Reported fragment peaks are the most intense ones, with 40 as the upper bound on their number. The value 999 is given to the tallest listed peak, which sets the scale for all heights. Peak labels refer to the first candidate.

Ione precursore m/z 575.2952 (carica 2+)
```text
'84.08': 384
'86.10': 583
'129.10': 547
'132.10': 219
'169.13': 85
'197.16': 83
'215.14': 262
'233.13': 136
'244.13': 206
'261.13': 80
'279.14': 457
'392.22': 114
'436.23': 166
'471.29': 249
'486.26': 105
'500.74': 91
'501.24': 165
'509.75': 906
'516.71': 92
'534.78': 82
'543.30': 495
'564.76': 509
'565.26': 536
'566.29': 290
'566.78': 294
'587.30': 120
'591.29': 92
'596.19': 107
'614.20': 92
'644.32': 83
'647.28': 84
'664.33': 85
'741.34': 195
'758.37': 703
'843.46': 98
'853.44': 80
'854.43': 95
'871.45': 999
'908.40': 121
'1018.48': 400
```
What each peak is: 132.10 is y1, 279.14 is y2, 392.22 is y3, 664.33 is y6, 908.40 is y8, 486.26 is b4, 587.30 is b5, 644.32 is b6, 758.37 is b7, 871.45 is b8, 436.23 is b8++, 1018.48 is b9, 509.75 is b9++, 215.14 is y2-CH4SO, 261.13 is y2-H2O, 741.34 is b7-NH3, 853.44 is b8-H2O, 854.43 is b8-NH3, 500.74 is b9-H2O++, 501.24 is b9-NH3++, 843.46 is a8, 543.30 is precursor-CH4SO++, 566.29 is precursor-H2O++, 566.78 is precursor-NH3++, 84.08 is immonium K-NH3, 86.10 is immonium L/I
Possible sequences: {"KLDETGNLM[Oxidation]I": 0.99}
PTMs: oxidation on M9
Elemental formula: C48H84N12O18S
Monoisotopic mass: 1148.5747 Da
Mass error: +1.0 ppm
Share of listed intensity explained: 72%
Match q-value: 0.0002
Organism: Homo sapiens
Residues whose order the peaks leave open: K1-L2, D3-E4

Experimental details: The sample is from Homo sapiens. The sample: run type: fraction series; strain: SK-N-MC expressing HLA-A*02:01; material: cells; health: Ewing sarcoma; treatment: interferon gamma; dose: 100 IU/mL; time: 24 h; extract: HLA class I peptides (bb7.2 immunoprecipitation); fraction: 2. The experiment did not involve protease digestion of the sample. Fragment spectra were generated by HCD and measured on Orbitrap Fusion.